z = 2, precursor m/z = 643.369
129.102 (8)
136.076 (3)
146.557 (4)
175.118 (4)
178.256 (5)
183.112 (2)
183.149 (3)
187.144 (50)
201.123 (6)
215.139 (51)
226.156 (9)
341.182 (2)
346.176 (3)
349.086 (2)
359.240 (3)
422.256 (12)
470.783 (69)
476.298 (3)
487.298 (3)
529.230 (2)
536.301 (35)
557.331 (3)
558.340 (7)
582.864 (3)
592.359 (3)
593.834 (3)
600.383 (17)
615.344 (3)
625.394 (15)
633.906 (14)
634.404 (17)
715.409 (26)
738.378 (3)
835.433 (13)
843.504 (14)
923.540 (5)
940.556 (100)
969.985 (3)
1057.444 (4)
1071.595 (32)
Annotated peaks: y1 175.118, y3 359.240, y4 487.298, y5 600.383, y6 715.409, y7 843.504, y7++ 422.256, y8 940.556, y8++ 470.783, y9 1071.595, y9++ 536.301, b2 215.139, b3 346.176, a2 187.144, PK internal 226.156, PKD internal 341.182
Best candidate: TIMPKDIQLAR
How sure: 99%
Modified residues: none
Backbone bonds with an ion: 8 of 10
Precursor neutral mass: 1284.723 Da
Residues the ladder does not order: T1-I2, L9-A10

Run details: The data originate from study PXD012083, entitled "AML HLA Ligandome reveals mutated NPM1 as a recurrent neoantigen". Sample organism: Homo sapiens. Digestion: none; peptides measured without protease treatment. Dissociation method: HCD.